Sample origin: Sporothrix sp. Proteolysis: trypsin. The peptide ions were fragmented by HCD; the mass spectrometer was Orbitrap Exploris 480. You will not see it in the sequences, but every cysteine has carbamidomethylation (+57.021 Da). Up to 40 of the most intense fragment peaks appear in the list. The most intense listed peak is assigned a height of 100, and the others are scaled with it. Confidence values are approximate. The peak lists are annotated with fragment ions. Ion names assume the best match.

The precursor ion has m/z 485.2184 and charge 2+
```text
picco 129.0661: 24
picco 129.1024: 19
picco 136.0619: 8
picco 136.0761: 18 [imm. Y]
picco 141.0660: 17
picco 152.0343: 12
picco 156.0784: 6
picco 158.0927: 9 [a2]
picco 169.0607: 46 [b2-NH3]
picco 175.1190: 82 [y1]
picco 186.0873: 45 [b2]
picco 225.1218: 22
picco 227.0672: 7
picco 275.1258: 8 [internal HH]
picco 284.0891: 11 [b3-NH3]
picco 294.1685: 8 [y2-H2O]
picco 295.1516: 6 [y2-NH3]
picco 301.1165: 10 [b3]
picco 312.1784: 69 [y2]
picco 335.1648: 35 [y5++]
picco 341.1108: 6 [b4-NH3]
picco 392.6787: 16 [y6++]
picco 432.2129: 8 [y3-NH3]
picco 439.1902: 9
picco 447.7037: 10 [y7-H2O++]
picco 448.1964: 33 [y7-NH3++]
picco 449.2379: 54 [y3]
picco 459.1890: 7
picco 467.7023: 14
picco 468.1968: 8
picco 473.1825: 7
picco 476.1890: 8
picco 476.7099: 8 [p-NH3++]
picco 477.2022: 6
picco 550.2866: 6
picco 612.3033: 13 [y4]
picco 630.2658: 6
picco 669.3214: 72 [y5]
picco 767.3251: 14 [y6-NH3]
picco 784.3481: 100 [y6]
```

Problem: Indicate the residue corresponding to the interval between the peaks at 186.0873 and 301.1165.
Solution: The spacing comes out at 115.0292. That corresponds to aspartate (D), residue mass 115.0269.

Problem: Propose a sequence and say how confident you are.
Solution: GQDGYHHR [confident, 99%]

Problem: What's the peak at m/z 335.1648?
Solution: The m/z 335.1648 peak is y5++, meaning the last 5 residues (GYHHR), charge 2+.

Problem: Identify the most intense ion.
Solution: Peak m/z 784.3481 -> y6: the last 6 residues (DGYHHR), charge 1+.

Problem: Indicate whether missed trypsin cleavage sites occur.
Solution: Zero missed sites.

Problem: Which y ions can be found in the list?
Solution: y1, y2, y3, y4, y5 and y6.